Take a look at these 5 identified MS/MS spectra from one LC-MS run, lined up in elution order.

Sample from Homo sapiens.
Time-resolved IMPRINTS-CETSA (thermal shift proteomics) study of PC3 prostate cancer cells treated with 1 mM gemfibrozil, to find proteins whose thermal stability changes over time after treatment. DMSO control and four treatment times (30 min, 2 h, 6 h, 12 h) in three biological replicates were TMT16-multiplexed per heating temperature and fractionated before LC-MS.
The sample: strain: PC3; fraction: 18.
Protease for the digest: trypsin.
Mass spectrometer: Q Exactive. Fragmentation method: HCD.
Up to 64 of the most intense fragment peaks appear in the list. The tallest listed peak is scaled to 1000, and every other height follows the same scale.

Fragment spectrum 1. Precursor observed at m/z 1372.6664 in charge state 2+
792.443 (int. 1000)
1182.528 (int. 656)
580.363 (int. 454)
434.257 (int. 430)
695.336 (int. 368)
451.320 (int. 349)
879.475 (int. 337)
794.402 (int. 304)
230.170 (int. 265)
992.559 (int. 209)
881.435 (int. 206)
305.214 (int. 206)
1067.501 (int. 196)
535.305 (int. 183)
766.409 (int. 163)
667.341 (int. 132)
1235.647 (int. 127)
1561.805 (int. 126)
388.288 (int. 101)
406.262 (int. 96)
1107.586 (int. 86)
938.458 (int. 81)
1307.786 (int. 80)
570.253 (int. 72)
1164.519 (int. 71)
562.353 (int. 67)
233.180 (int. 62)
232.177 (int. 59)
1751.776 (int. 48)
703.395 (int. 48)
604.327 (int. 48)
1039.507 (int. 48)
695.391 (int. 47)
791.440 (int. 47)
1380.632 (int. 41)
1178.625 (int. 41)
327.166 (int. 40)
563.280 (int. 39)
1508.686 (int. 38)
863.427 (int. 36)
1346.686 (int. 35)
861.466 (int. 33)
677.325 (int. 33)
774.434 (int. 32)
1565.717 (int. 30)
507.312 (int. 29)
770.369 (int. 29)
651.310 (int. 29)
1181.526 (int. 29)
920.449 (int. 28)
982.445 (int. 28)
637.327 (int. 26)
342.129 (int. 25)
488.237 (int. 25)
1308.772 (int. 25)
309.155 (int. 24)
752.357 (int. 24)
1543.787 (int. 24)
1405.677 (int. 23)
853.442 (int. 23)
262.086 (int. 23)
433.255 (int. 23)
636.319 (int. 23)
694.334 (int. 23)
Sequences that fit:
1. (+304.21)-ETC(+57.02)VSGEDPTQGADLSPDEK(+304.21) selected as M+1 (confidence 99%)
Protein match: A-kinase anchor protein 12 (AKAP12, Q02952)
Residues: 468-487
Order not fixed by the main ion series: P9-T10
Interpreted peaks:
792.443 (int. 1000) y4
1182.528 (int. 656) b8
580.363 (int. 454) y2
434.257 (int. 430) b1
695.336 (int. 368) b3
451.320 (int. 349) y1
879.475 (int. 337) y5
794.402 (int. 304) b4
230.170 (int. 265) none
992.559 (int. 209) y6
881.435 (int. 206) b5
305.214 (int. 206) intact tag
1067.501 (int. 196) b7
535.305 (int. 183) b2
766.409 (int. 163) a4
667.341 (int. 132) a3
1235.647 (int. 127) y9
1561.805 (int. 126) y12
388.288 (int. 101) none
406.262 (int. 96) a1
1107.586 (int. 86) y7
938.458 (int. 81) b6
1307.786 (int. 80) none
570.253 (int. 72) int PTQGAD
1164.519 (int. 71) b8-H2O
562.353 (int. 67) y2-H2O
233.180 (int. 62) none
232.177 (int. 59) none
1751.776 (int. 48) b14
703.395 (int. 48) none
604.327 (int. 48) none
1039.507 (int. 48) a7
695.391 (int. 47) y3
791.440 (int. 47) none
1380.632 (int. 41) b10
1178.625 (int. 41) y8
327.166 (int. 40) int PTQ
563.280 (int. 39) none
1508.686 (int. 38) b11
863.427 (int. 36) b5-H2O
1346.686 (int. 35) y10-NH3
861.466 (int. 33) y5-H2O
677.325 (int. 33) b3-H2O
774.434 (int. 32) y4-H2O
1565.717 (int. 30) b12
507.312 (int. 29) a2
770.369 (int. 29) none
651.310 (int. 29) none
1181.526 (int. 29) none
920.449 (int. 28) b6-H2O
982.445 (int. 28) none
637.327 (int. 26) none
342.129 (int. 25) int EDP
488.237 (int. 25) none
1308.772 (int. 25) none
309.155 (int. 24) int PTQ-H2O
752.357 (int. 24) none
1543.787 (int. 24) y12-H2O
1405.677 (int. 23) none
853.442 (int. 23) a5
262.086 (int. 23) int TC(+57.02)
433.255 (int. 23) none
636.319 (int. 23) none
694.334 (int. 23) none

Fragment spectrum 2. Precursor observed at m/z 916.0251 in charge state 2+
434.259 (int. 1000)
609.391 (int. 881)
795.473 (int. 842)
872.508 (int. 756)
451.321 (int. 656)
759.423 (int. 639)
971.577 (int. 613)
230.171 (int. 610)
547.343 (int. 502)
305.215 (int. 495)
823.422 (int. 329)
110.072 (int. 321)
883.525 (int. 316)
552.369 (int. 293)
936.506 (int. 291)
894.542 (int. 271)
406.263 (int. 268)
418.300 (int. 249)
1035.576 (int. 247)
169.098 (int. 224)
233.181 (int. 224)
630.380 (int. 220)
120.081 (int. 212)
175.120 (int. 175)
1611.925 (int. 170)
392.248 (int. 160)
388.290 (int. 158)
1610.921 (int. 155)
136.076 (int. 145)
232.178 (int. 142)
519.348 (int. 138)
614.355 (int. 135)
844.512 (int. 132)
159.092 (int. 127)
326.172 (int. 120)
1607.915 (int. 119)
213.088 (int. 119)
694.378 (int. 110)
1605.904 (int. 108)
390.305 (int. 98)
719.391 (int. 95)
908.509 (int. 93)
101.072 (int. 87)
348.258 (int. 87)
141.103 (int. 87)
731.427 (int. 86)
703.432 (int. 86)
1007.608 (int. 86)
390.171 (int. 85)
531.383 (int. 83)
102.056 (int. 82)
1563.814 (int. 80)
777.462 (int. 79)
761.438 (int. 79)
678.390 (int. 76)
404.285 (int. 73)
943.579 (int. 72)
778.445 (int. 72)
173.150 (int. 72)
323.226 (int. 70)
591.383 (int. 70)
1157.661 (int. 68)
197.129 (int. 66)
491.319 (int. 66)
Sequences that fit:
1. (+304.21)-ELM(+15.99)ELVWGTK(+304.21) selected as M+1 (confidence 99%)
Protein match: Ubiquitin carboxyl-terminal hydrolase MINDY-3 (MINDY3, Q9H8M7)
Residues: 7-16
Order not fixed by the main ion series: none
Interpreted peaks:
434.259 (int. 1000) b1
609.391 (int. 881) y3
795.473 (int. 842) y4
872.508 (int. 756) b5-CH4SO
451.321 (int. 656) y1
759.423 (int. 639) b4-CH4SO
971.577 (int. 613) b6-CH4SO
230.171 (int. 610) none
547.343 (int. 502) b2
305.215 (int. 495) intact tag
823.422 (int. 329) b4
110.072 (int. 321) none
883.525 (int. 316) prec-CH4SO++
552.369 (int. 293) y2
936.506 (int. 291) b5
894.542 (int. 271) y5
406.263 (int. 268) a1
418.300 (int. 249) none
1035.576 (int. 247) b6
169.098 (int. 224) none
233.181 (int. 224) none
630.380 (int. 220) b3-CH4SO
120.081 (int. 212) none
175.120 (int. 175) none
1611.925 (int. 170) none
392.248 (int. 160) none
388.290 (int. 158) none
1610.921 (int. 155) none
136.076 (int. 145) none
232.178 (int. 142) none
519.348 (int. 138) a2
614.355 (int. 135) none
844.512 (int. 132) none
159.092 (int. 127) imm(W)
326.172 (int. 120) none
1607.915 (int. 119) none
213.088 (int. 119) none
694.378 (int. 110) b3
1605.904 (int. 108) none
390.305 (int. 98) none
719.391 (int. 95) none
908.509 (int. 93) a5
101.072 (int. 87) none
348.258 (int. 87) none
141.103 (int. 87) none
731.427 (int. 86) none
703.432 (int. 86) none
1007.608 (int. 86) none
390.171 (int. 85) int LM(+15.99)E
531.383 (int. 83) none
102.056 (int. 82) imm(E)
1563.814 (int. 80) none
777.462 (int. 79) y4-H2O
761.438 (int. 79) none
678.390 (int. 76) none
404.285 (int. 73) none
943.579 (int. 72) none
778.445 (int. 72) y4-NH3
173.150 (int. 72) none
323.226 (int. 70) none
591.383 (int. 70) y3-H2O
1157.661 (int. 68) b7-CH4SO
197.129 (int. 66) none
491.319 (int. 66) none

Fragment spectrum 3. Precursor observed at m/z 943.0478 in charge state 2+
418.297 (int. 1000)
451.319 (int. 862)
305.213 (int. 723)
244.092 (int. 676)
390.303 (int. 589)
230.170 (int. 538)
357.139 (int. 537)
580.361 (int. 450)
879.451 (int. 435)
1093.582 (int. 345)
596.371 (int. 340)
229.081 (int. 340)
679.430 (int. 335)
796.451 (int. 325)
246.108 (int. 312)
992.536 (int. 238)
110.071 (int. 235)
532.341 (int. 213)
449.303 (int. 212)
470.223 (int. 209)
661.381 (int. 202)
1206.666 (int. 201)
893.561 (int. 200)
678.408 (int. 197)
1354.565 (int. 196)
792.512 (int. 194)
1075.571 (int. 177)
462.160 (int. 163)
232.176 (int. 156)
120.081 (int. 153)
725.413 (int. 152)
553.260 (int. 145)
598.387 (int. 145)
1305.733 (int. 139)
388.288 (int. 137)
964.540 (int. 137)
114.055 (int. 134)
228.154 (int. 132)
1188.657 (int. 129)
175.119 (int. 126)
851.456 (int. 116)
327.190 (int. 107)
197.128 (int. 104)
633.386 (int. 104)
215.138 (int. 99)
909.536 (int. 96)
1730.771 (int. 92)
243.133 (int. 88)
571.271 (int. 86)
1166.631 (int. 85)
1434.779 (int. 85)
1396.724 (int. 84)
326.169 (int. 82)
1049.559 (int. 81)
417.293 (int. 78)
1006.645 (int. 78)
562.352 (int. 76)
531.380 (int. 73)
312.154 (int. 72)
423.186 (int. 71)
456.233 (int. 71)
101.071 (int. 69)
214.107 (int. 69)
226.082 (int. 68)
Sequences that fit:
1. (+304.21)-INEW(+31.99)LTLVEK(+304.21) (confidence 90%)
Mass error: -2.3 ppm
Protein match: Cytoplasmic dynein 1 heavy chain 1 (DYNC1H1, Q14204)
Residues: 1698-1707
Order not fixed by the main ion series: none
Interpreted peaks:
418.297 (int. 1000) b1
451.319 (int. 862) y1
305.213 (int. 723) intact tag
244.092 (int. 676) int NE
390.303 (int. 589) a1
230.170 (int. 538) none
357.139 (int. 537) none
580.361 (int. 450) y2
879.451 (int. 435) b4
1093.582 (int. 345) b6
596.371 (int. 340) none
229.081 (int. 340) none
679.430 (int. 335) y3
796.451 (int. 325) none
246.108 (int. 312) none
992.536 (int. 238) b5
110.071 (int. 235) none
532.341 (int. 213) b2
449.303 (int. 212) none
470.223 (int. 209) none
661.381 (int. 202) b3
1206.666 (int. 201) b7
893.561 (int. 200) y5
678.408 (int. 197) none
1354.565 (int. 196) none
792.512 (int. 194) y4
1075.571 (int. 177) b6-H2O
462.160 (int. 163) int NEW(+31.99)
232.176 (int. 156) none
120.081 (int. 153) none
725.413 (int. 152) none
553.260 (int. 145) none
598.387 (int. 145) none
1305.733 (int. 139) b8
388.288 (int. 137) none
964.540 (int. 137) a5
114.055 (int. 134) none
228.154 (int. 132) none
1188.657 (int. 129) b7-H2O
175.119 (int. 126) none
851.456 (int. 116) a4
327.190 (int. 107) none
197.128 (int. 104) int LT-H2O
633.386 (int. 104) a3
215.138 (int. 99) int LT
909.536 (int. 96) none
1730.771 (int. 92) none
243.133 (int. 88) none
571.271 (int. 86) none
1166.631 (int. 85) none
1434.779 (int. 85) b9
1396.724 (int. 84) none
326.169 (int. 82) none
1049.559 (int. 81) none
417.293 (int. 78) none
1006.645 (int. 78) y6
562.352 (int. 76) y2-H2O
531.380 (int. 73) none
312.154 (int. 72) none
423.186 (int. 71) none
456.233 (int. 71) none
101.071 (int. 69) none
214.107 (int. 69) none
226.082 (int. 68) int NE-H2O

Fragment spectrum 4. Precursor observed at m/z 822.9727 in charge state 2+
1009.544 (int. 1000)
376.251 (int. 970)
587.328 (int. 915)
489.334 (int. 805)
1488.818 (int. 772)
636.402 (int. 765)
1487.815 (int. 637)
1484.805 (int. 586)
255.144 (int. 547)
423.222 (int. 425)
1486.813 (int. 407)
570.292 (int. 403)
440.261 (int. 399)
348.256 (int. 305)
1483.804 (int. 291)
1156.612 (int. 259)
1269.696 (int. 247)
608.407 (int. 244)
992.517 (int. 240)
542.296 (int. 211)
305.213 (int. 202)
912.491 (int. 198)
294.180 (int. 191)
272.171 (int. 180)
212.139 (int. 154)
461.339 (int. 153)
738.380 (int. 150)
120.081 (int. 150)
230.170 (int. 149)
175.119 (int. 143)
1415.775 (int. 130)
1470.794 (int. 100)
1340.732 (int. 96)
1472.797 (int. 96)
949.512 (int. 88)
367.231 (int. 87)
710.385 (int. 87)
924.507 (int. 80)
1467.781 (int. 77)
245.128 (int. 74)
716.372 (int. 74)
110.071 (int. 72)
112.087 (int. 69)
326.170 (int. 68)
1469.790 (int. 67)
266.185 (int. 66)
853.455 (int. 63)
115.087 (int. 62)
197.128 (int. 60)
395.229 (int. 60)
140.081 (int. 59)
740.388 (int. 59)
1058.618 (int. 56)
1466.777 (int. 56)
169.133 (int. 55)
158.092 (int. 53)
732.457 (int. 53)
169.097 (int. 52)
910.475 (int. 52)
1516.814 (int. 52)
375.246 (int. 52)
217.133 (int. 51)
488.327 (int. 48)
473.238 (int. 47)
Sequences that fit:
1. (+304.21)-ALFPPVEFPAPR (confidence 99%)
Mass error: -3.1 ppm
Protein match: Fatty acid synthase (FASN, P49327)
Residues: 814-825
Termini: one end was not made by the enzyme
Order not fixed by the main ion series: P5-V6, P9-A10
Interpreted peaks:
1009.544 (int. 1000) y9
376.251 (int. 970) b1
587.328 (int. 915) y5
489.334 (int. 805) b2
1488.818 (int. 772) none
636.402 (int. 765) b3
1487.815 (int. 637) none
1484.805 (int. 586) none
255.144 (int. 547) y2-NH3
423.222 (int. 425) int PPVE
1486.813 (int. 407) none
570.292 (int. 403) y10-NH3++
440.261 (int. 399) y4
348.256 (int. 305) a1
1483.804 (int. 291) none
1156.612 (int. 259) y10
1269.696 (int. 247) y11
608.407 (int. 244) a3
992.517 (int. 240) y9-NH3
542.296 (int. 211) none
305.213 (int. 202) intact tag
912.491 (int. 198) y8
294.180 (int. 191) int PPV
272.171 (int. 180) y2
212.139 (int. 154) none
461.339 (int. 153) a2
738.380 (int. 150) none
120.081 (int. 150) imm(F)
230.170 (int. 149) none
175.119 (int. 143) y1
1415.775 (int. 130) none
1470.794 (int. 100) none
1340.732 (int. 96) none
1472.797 (int. 96) none
949.512 (int. 88) none
367.231 (int. 87) none
710.385 (int. 87) none
924.507 (int. 80) none
1467.781 (int. 77) none
245.128 (int. 74) int FP
716.372 (int. 74) y6
110.071 (int. 72) none
112.087 (int. 69) imm(R-NH3)
326.170 (int. 68) int PVE
1469.790 (int. 67) none
266.185 (int. 66) none
853.455 (int. 63) none
115.087 (int. 62) none
197.128 (int. 60) int PV
395.229 (int. 60) none
140.081 (int. 59) none
740.388 (int. 59) none
1058.618 (int. 56) b7
1466.777 (int. 56) none
169.133 (int. 55) int PV-CO
158.092 (int. 53) y1-NH3
732.457 (int. 53) none
169.097 (int. 52) int PA
910.475 (int. 52) none
1516.814 (int. 52) none
375.246 (int. 52) none
217.133 (int. 51) int FP-CO
488.327 (int. 48) none
473.238 (int. 47) int PVEF

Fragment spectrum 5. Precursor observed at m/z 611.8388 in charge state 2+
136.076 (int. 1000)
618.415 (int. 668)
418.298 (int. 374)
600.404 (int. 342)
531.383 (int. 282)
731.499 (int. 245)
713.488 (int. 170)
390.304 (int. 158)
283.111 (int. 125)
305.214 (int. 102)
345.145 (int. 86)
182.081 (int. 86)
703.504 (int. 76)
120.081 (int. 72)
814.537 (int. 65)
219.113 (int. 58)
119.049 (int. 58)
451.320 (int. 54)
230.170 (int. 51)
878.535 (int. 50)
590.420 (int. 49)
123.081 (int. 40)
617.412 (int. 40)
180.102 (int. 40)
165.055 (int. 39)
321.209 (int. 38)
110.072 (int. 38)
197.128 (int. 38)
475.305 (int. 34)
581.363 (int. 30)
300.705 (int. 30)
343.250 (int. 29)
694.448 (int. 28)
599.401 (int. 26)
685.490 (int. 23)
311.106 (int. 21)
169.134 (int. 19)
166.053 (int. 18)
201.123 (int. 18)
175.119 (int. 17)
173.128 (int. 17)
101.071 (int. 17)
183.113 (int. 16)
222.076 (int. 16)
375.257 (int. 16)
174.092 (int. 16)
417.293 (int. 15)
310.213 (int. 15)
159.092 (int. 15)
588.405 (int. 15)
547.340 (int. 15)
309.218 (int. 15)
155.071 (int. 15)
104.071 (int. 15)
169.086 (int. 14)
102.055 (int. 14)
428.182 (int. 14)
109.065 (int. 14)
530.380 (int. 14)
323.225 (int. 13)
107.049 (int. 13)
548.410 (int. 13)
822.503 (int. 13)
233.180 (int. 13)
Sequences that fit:
1. (+304.21)-ILSIM(+15.99)YY (confidence 99%)
Mass error: -0.8 ppm
Protein match: tRNA (adenine(58)-N(1))-methyltransferase non-catalytic subunit TRM6 (TRMT6, Q9UJA5)
Residues: 167-173
Termini: one end was not made by the enzyme
Order not fixed by the main ion series: none
Interpreted peaks:
136.076 (int. 1000) imm(Y)
618.415 (int. 668) b3
418.298 (int. 374) b1
600.404 (int. 342) b3-H2O
531.383 (int. 282) b2
731.499 (int. 245) b4
713.488 (int. 170) b4-H2O
390.304 (int. 158) a1
283.111 (int. 125) int M(+15.99)Y-CO
305.214 (int. 102) intact tag
345.145 (int. 86) y2
182.081 (int. 86) y1
703.504 (int. 76) a4
120.081 (int. 72) none
814.537 (int. 65) b5-CH4SO
219.113 (int. 58) none
119.049 (int. 58) none
451.320 (int. 54) none
230.170 (int. 51) none
878.535 (int. 50) b5
590.420 (int. 49) a3
123.081 (int. 40) none
617.412 (int. 40) none
180.102 (int. 40) none
165.055 (int. 39) none
321.209 (int. 38) none
110.072 (int. 38) none
197.128 (int. 38) none
475.305 (int. 34) none
581.363 (int. 30) none
300.705 (int. 30) none
343.250 (int. 29) none
694.448 (int. 28) none
599.401 (int. 26) none
685.490 (int. 23) none
311.106 (int. 21) int M(+15.99)Y
169.134 (int. 19) none
166.053 (int. 18) none
201.123 (int. 18) int LS
175.119 (int. 17) none
173.128 (int. 17) int LS-CO
101.071 (int. 17) none
183.113 (int. 16) int LS-H2O
222.076 (int. 16) none
375.257 (int. 16) none
174.092 (int. 16) none
417.293 (int. 15) none
310.213 (int. 15) none
159.092 (int. 15) none
588.405 (int. 15) none
547.340 (int. 15) none
309.218 (int. 15) none
155.071 (int. 15) none
104.071 (int. 15) none
169.086 (int. 14) none
102.055 (int. 14) none
428.182 (int. 14) y3-CH4SO
109.065 (int. 14) none
530.380 (int. 14) none
323.225 (int. 13) none
107.049 (int. 13) none
548.410 (int. 13) none
822.503 (int. 13) none
233.180 (int. 13) none